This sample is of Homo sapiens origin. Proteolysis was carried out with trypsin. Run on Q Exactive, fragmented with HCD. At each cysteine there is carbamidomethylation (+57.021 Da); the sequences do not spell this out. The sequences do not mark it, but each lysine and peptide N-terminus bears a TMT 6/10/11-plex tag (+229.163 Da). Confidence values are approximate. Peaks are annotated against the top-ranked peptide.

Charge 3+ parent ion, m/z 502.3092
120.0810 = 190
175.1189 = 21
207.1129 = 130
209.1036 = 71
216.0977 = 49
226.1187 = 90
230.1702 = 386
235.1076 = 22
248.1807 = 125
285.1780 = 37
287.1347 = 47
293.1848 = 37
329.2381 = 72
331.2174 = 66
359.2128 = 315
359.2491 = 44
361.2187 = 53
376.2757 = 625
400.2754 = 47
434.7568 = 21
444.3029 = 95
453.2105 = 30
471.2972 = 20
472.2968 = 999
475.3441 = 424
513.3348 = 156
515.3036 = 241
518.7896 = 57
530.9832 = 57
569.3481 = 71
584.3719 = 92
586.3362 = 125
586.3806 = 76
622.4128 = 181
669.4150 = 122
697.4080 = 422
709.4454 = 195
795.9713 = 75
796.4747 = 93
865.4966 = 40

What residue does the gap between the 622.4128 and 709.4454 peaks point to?
Difference 87.0326, in line with serine (S) (residue mass 87.0320).

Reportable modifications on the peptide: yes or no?
Negative.

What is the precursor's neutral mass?
Computed: 1503.906 Da. Method: (m/z − 1.00728) × 3.

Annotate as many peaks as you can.
376.2757 [y1]; 475.3441 [y2]; 622.4128 [y3]; 709.4454 [y4]; 359.2128 [b1]; 472.2968 [b2]; 569.3481 [b3]; 697.4080 [b4]; 796.4747 [b5]; 359.2491 [y1-NH3]; 865.4966 [b6-H2O]; 331.2174 [a1]; 444.3029 [a2]; 669.4150 [a4]; 207.1129 [int(SF-CO)]; 226.1187 [int(PQ)]; 235.1076 [int(SF)]; 120.0810 [imm(F)]; 230.1702 [cleaved tag]

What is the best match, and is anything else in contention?
ELPQVSFVK
Reliability: 0.99

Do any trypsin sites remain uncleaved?
No.

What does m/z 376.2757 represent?
m/z 376.2757 represents y1, namely the last residue (K), charge 1+.